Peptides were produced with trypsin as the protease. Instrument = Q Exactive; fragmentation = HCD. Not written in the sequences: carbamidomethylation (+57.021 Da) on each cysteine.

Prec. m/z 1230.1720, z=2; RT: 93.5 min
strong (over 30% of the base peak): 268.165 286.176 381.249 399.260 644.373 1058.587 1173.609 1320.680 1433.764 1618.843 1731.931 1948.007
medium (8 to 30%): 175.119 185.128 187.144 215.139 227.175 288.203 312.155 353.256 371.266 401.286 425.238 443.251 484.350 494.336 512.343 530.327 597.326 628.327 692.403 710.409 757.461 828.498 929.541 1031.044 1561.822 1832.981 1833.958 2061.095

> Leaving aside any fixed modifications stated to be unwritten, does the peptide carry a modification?
Yes, it bears deamidation on N6.

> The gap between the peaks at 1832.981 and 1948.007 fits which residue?
Observed difference: 115.026. Matching residue: asparagine (N) with deamidation. Residue mass: 115.027.

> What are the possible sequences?
IATILN[+0.9840]TIGQLFDETALNELIR
Probability correct: 0.95

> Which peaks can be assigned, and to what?
175.119: y1+
288.203: y2+
401.286: y3+
530.327: y4+
644.373: y5+
757.461: y6+
828.498: y7+
929.541: y8+
1058.587: y9+
1173.609: y10+
1320.680: y11+
1433.764: y12+
1561.822: y13+
1618.843: y14+
1731.931: y15+
1832.981: y16+
1948.007: y17+
2061.095: y18+
1031.044: y18++
185.128: b2+
286.176: b3+
399.260: b4+
512.343: b5+
268.165: b3-H2O+
381.249: b4-H2O+
494.336: b5-H2O+
710.409: b7-H2O+
371.266: a4+
484.350: a5+
187.144: internal TI-CO
215.139: internal TI
227.175: internal IL
443.251: internal TILN[+0.9840]

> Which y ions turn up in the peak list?
y1, y2, y3, y4, y5, y6, y7, y8, y9, y10, y11, y12, y13, y14, y15, y16, y17 and y18.

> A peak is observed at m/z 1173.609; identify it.
m/z 1173.609 represents y10+, namely the last 10 residues (DETALNELIR), charge 1+.

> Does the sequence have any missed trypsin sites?
Zero.

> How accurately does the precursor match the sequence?
The m/z calculates to 1230.1732, so the error is -1.0 ppm.